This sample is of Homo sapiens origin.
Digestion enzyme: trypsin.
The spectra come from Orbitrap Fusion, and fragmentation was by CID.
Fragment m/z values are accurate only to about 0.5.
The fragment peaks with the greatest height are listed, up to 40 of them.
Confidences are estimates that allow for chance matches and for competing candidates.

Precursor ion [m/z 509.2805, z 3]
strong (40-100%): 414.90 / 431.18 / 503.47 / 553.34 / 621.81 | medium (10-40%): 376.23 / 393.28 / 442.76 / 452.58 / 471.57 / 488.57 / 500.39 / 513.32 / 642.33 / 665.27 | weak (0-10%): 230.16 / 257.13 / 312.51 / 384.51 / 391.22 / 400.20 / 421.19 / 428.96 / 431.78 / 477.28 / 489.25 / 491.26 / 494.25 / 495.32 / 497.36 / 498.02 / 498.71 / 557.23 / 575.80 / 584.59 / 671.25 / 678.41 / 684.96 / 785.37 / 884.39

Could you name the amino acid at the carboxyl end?
K (lysine).

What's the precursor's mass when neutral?
A neutral mass of 1524.820 Da follows from (m/z − 1.00728) × 3.

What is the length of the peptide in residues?
A total of 11 residues.

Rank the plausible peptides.
LGIHEDSQNRK(+229.16) (99%)

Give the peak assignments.
mz,ion
376.23,y(1)
431.18,y(5)^2
553.34,y(7)^2
621.81,y(8)^2
414.90,y(8)^3
678.41,y(9)^2
452.58,y(9)^3
471.57,y(10)^3
421.19,b(4)
665.27,b(6)
498.02,b(9)^2
575.80,b(10)^2
393.28,a(4)
488.57,y(6)^2 or b(9)-H2O^2
503.47,prec-H2O^3

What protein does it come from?
Heat shock protein HSP 90-alpha (HSP90AA1, P07900), residues 447 to 457.

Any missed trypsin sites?
Cleavage was missed after R10, for a total of 1.

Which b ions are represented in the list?
b4, b6, b9 and b10.

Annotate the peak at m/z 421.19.
The ion observed at m/z 421.19 is b(4). It represents the first 4 residues (LGIH), charge 1+.